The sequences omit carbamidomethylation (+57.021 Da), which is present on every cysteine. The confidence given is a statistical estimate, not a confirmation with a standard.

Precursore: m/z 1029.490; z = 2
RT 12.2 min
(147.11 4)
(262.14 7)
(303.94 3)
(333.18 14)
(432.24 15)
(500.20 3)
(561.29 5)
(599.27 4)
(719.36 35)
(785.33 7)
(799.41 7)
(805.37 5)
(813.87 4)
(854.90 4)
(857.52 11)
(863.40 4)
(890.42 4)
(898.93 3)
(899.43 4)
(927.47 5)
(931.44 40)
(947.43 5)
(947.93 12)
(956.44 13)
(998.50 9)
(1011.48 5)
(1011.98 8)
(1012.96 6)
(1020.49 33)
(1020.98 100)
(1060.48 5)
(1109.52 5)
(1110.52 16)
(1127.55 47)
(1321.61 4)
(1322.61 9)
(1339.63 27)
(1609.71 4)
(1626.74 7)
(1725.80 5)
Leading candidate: QKQREEQAEPDGTEVADK
Estimated confidence: almost certain, 99%
Modified residues: none
Molecular formula: C83H136N26O35
Calculated monoisotopic mass: 2056.9661 Da
Intensity explained: 92%
Cleavages seen: 10 of 17
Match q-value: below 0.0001
Neutral mass: 2056.965 Da
Order not fixed by the main ion series: Q1-E6, P10-D11, G12-T13
Annotation: 147.11 y_1, 262.14 y_2, 333.18 y_3, 432.24 y_4, 561.29 y_5, 719.36 y_7, 931.44 y_9, 1060.48 y_10, 799.41 b_6, 927.47 b_7, 998.50 b_8, 1127.55 b_9, 1339.63 b_11, 1626.74 b_14, 813.87 b_14^2, 1725.80 b_15, 863.40 b_15^2, 898.93 b_16^2, 956.44 b_17^2, 1109.52 b_9-18, 1110.52 b_9-17, 1321.61 b_11-18, 1322.61 b_11-17, 1609.71 b_14-17, 805.37 b_14-17^2, 854.90 b_15-17^2, 890.42 b_16-17^2, 947.43 b_17-18^2, 947.93 b_17-17^2, 1020.49 precursor-18^2, 1020.98 precursor-17^2, 500.20 PDGTE internal, 599.27 PDGTEV internal, 899.43 b_16^2 iso1

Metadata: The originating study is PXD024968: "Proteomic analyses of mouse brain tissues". Species of origin: Mus musculus. The digest was prepared with trypsin. Which instrument and fragmentation? Q Exactive HF and HCD.